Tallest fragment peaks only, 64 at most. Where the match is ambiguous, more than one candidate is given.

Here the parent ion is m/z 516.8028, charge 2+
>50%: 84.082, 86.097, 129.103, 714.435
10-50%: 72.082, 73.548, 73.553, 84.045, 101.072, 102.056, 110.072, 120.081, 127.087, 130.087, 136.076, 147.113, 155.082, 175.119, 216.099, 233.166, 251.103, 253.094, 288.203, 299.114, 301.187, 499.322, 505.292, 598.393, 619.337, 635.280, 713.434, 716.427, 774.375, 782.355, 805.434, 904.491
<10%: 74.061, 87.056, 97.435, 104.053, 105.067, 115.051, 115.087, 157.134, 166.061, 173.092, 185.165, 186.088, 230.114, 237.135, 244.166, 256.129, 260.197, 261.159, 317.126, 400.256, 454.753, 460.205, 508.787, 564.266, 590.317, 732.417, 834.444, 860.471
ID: KVTSEDILK, probability 98%
Theoretical neutral mass: 1031.5863 Da
Precursor mass error: +4.6 ppm
Bonds covered: 4 of 8
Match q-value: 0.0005
Protein: DNA-directed RNA polymerase I subunit RPA49 (Polr1e, Q8K202)
Taxon: Mus musculus
Neutral mass: 1031.591 Da
Peak assignments: 86.10 immonium L/I; 129.10 y(1)-H2O; 84.08 immonium K-NH3; 147.11 y(1); 805.43 y(7); 72.08 immonium V; 84.05 immonium E-H2O; 130.09 y(1)-NH3; 102.06 immonium E; 904.49 y(8); 260.20 y(2); 74.06 immonium T

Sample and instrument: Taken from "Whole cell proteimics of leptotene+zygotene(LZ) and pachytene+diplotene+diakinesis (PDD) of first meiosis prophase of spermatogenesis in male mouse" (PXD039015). Sample origin: Mus musculus. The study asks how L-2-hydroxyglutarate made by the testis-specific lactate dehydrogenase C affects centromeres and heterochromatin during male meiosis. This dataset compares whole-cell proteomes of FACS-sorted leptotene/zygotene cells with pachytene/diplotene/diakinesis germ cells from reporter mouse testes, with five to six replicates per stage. Enzyme used for proteolysis: trypsin. Tandem mass spectra were obtained on Q Exactive Plus by means of HCD fragmentation.